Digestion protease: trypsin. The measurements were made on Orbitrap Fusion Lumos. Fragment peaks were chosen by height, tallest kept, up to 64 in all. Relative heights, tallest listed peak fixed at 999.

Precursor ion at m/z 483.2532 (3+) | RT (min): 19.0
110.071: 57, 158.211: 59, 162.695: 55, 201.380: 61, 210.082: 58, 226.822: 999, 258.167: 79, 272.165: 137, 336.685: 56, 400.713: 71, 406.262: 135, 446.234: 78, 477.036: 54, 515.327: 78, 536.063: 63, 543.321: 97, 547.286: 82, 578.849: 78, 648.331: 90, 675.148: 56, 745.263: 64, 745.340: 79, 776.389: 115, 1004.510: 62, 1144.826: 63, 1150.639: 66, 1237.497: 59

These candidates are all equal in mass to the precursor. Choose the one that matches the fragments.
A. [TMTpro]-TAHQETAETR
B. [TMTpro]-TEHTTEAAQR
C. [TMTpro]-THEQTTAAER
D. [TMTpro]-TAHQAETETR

C fits best.

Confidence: 0.99
Fragment matches: 446.234 y4, 547.286 y5, 648.331 y6, 776.389 y7, 406.262 b1, 543.321 b2, 272.165 b2 2+, 336.685 b3 2+, 400.713 b4 2+, 515.327 a2, 110.071 H immonium